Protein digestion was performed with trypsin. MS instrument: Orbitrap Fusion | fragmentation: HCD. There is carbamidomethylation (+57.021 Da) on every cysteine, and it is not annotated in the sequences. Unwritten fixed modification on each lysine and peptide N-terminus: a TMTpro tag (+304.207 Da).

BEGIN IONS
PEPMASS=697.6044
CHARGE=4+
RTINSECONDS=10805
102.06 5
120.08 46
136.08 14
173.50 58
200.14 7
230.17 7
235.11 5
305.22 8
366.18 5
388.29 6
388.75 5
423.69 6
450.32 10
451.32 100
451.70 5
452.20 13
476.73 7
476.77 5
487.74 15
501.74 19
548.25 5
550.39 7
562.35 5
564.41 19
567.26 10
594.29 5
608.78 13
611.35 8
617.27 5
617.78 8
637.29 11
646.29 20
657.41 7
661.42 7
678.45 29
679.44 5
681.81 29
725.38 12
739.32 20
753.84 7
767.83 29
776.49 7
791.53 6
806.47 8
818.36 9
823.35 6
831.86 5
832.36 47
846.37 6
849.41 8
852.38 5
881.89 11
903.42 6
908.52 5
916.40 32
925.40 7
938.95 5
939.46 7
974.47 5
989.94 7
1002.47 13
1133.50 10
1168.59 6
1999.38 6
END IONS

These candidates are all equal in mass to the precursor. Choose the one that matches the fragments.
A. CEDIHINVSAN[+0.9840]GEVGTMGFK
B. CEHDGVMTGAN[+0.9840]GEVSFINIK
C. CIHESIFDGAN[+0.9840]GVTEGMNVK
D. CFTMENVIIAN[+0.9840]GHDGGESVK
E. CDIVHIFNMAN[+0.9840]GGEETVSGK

B fits best.

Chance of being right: 99%
Assignments: Imm-E = 102.06; Imm-F = 120.08; int. SF = 235.11; tag ion = 305.22; b3^2 = 366.18; b4^2 = 423.69; y1 = 451.32; b5^2 = 452.20; b6^2 = 501.74; y2 = 564.41; b7^2 = 567.26; b2 = 594.29; b8-H2O^2 = 608.78; b8^2 = 617.78; b9-H2O^2 = 637.29; b9^2 = 646.29; y3-NH3 = 661.42; y3 = 678.45; b10^2 = 681.81; b11^2 = 739.32; b12^2 = 767.83; y4 = 791.53; b13-H2O^2 = 823.35; b13^2 = 832.36; b4 = 846.37; b14^2 = 881.89; b15-H2O^2 = 916.40; b15^2 = 925.40; a6 = 974.47; b16-H2O^2 = 989.94; b6 = 1002.47; b7 = 1133.50